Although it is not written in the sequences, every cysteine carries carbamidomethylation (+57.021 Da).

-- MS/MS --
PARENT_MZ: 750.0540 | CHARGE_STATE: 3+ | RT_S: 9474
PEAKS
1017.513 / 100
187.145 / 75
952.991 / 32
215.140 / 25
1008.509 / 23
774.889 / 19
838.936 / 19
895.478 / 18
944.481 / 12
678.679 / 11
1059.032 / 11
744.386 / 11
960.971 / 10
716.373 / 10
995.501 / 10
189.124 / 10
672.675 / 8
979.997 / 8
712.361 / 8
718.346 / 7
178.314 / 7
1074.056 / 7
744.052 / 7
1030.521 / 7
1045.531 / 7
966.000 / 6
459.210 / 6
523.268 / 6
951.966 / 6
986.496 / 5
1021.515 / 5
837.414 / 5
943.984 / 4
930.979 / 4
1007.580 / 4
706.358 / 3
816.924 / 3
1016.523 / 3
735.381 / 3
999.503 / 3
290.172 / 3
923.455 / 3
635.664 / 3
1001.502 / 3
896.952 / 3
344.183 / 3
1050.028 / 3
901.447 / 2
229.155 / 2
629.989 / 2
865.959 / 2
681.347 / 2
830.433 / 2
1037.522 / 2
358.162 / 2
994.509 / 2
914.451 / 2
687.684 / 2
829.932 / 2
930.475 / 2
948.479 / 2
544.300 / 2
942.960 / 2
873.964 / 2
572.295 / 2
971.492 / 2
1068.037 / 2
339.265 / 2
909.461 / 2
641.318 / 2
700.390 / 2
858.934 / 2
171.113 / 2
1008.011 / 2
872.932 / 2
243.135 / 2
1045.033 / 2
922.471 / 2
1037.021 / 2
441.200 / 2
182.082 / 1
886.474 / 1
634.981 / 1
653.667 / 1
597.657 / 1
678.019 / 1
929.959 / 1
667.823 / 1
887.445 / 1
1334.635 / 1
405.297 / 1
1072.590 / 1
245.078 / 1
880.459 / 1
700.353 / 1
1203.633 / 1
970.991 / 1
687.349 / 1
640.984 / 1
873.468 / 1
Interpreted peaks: -
Top hit: unassigned
Precursor neutral mass: 2247.140 Da

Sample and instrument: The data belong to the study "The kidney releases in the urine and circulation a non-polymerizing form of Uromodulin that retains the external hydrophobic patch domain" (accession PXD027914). The sample originates from Homo sapiens. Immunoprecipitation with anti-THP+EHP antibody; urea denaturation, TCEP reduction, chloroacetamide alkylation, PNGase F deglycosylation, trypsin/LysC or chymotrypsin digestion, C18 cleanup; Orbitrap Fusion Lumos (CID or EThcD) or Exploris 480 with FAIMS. Experimental condition: method: Orbitrap Fusion Lumos, chymotrypsin digest, EThcD. The protein sample was treated with chymotrypsin for digestion. Peptides were fragmented with HCD.